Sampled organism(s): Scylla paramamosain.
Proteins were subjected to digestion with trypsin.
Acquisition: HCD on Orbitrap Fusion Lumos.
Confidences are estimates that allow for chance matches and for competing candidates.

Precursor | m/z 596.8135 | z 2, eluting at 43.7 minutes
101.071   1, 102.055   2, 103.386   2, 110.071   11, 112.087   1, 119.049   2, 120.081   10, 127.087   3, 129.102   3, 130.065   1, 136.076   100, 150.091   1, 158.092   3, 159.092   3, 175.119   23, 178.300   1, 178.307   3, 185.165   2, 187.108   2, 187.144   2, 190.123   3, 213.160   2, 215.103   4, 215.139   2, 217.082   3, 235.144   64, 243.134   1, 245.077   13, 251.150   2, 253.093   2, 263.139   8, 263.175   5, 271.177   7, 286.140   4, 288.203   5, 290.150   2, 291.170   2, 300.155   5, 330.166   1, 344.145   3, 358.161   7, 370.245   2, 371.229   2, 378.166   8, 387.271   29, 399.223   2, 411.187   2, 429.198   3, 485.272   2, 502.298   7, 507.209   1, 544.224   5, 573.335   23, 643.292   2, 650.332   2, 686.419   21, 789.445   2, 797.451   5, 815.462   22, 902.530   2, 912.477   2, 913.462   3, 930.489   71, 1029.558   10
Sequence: YVDEIADVLR (confidence 0.99)
Intensity explained: 86%
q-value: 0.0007
From protein: Xaa-Pro dipeptidase (O3P69_010800, A0AAW0TG08)
Precursor neutral mass: 1191.612 Da
Residues whose order the peaks leave open: none
Fragment assignments:
- immonium E, 102.06
- immonium R-NH3, 112.09
- immonium Y, 136.08
- y1-NH3, 158.09
- y1, 175.12
- int. VL-CO, 185.17
- int. VD-CO, 187.11
- int. VL, 213.16
- int. VD, 215.10
- int. EI-CO, 215.14
- int. DE-CO, 217.08
- a2, 235.14
- int. EI, 243.13
- int. DE, 245.08
- b2, 263.14
- y2-NH3, 271.18
- int. ADV, 286.14
- y2, 288.20
- int. IAD, 300.16
- int. VDE, 344.15
- int. DEI, 358.16
- y3-NH3, 370.25
- b3, 378.17
- y3, 387.27
- int. IADV, 399.22
- int. DEIA, 429.20
- y4-NH3, 485.27
- y4, 502.30
- b4, 507.21
- y5, 573.34
- y6, 686.42
- y7-H2O, 797.45
- y7, 815.46
- y8-H2O, 912.48
- y8-NH3, 913.46
- y8, 930.49
- y9, 1029.56